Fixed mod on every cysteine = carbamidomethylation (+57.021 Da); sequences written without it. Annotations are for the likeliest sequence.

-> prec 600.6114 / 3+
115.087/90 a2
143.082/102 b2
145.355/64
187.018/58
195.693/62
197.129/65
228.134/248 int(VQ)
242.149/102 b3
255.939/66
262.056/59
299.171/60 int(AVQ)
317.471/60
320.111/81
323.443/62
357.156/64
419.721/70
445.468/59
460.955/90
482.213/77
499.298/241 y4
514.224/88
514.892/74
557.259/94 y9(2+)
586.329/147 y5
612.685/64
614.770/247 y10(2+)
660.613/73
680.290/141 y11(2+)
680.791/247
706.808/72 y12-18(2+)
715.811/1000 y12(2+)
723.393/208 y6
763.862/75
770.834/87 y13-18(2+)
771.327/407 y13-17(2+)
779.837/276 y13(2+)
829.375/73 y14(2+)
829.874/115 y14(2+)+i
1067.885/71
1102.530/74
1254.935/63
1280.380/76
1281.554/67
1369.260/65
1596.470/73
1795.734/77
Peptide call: AAVQAMDCETHSPQVR [confident]
Modified residues: only the fixed ones; Monoisotopic mass: 1798.8091 Da; Precursor error: +1.8 ppm; Protein match: Dual specificity tyrosine-phosphorylation-regulated kinase 1A (DYRK1A, Q13627); Protein positions: 544-559; Organism: Homo sapiens; Neutral mass: 1798.812 Da; Stretches of unproven order: C8-T10, P13-R16

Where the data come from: The sample was prepared from Homo sapiens. Sample conditions: strain: U2OS; material: cells; method: Q Exactive HF; fraction: F2. Acquired with HCD fragmentation.